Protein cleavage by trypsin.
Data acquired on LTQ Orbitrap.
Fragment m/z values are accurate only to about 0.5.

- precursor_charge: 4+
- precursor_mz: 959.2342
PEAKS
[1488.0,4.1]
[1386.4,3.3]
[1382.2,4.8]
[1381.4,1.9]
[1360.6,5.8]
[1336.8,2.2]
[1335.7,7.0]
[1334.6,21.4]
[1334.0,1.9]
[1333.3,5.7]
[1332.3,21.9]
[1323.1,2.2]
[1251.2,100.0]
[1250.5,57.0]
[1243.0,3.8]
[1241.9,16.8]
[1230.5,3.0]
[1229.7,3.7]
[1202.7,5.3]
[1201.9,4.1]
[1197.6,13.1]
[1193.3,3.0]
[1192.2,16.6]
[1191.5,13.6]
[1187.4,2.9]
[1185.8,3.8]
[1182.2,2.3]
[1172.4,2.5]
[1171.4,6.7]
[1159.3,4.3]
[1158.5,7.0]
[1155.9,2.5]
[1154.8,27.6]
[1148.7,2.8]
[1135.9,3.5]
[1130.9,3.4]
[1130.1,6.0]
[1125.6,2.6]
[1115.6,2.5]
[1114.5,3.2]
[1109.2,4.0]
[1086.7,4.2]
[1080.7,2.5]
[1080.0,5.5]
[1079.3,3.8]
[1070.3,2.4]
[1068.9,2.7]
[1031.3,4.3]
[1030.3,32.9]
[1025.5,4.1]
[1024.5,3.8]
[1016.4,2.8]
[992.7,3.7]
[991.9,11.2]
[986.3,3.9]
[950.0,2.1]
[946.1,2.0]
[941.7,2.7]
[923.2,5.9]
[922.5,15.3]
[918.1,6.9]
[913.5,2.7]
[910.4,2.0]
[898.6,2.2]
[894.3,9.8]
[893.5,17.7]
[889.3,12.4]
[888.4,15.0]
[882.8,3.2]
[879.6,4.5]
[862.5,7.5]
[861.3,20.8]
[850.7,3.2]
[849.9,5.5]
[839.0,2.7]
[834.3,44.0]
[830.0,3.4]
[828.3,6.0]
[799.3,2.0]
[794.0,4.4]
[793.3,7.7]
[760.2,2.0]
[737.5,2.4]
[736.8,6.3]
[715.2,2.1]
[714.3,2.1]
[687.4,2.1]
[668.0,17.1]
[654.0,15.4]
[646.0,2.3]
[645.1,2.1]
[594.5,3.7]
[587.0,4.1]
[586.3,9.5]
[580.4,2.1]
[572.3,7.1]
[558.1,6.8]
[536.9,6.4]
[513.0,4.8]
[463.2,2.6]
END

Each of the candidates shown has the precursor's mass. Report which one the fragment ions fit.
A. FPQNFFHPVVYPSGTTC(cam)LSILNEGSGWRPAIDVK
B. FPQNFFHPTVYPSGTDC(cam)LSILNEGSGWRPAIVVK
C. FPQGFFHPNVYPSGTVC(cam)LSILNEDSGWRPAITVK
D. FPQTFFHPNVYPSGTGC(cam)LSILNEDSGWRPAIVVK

Answer: C
Compare the matched b and y ions: 14 for A, 9 for B, 36 for C and 10 for D.

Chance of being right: 99%
Assignments:
- y10, 1114.5
- y16++, 893.5
- y18++, 1030.3
- y23++, 1250.5
- y23+++, 834.3
- y24++, 1332.3
- y27+++, 991.9
- y31+++, 1154.8
- y32+++, 1197.6
- b7, 861.3
- b10, 1171.4
- b10++, 586.3
- b11, 1334.6
- b11++, 668.0
- y23-H2O++, 1241.9
- b16++ or y24+++, 888.4
- b7 M+1, 862.5
- y10 M+1, 1115.6
- b10 M+1, 1172.4
- b11 M+1, 1335.7